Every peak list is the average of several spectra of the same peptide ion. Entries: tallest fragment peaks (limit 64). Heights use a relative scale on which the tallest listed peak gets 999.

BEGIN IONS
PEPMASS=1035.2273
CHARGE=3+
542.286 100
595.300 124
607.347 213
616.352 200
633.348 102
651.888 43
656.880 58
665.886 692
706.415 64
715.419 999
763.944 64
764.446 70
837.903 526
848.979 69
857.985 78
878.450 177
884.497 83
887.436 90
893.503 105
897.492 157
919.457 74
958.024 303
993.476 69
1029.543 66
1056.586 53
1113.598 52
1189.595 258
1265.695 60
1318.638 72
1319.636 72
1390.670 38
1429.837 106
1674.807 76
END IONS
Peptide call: RLPVGPPAATVTAVVPSTAEPVDPSTGFEIK
Confidence: 90%
PTMs: none | Intensity explained: 88% | Order not fixed by the main ion series: R1-A13, S17-T18, P21-V22, P24-K31
Identified fragments:
595.300  y11(2+)
607.347  b13-H2O(2+)
616.352  b13(2+)
656.880  b14-H2O(2+)
665.886  b14(2+)
706.415  b15-H2O(2+)
715.419  b15(2+)
763.944  b16(2+)
764.446  b16(2+) iso1
837.903  y16(2+)
848.979  b18-H2O(2+)
857.985  b18(2+)
878.450  y8
884.497  b19-H2O(2+)
887.436  y17(2+)
893.503  b19(2+)
958.024  b20(2+)
993.476  y9
1029.543  p-NH3(3+)
1113.598  b23(2+)
1189.595  y11
1318.638  y12
1319.636  y12 iso1
1429.837  b15
1674.807  y16

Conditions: The sample under study is from Zea mays. Precursor fragmentation: CID.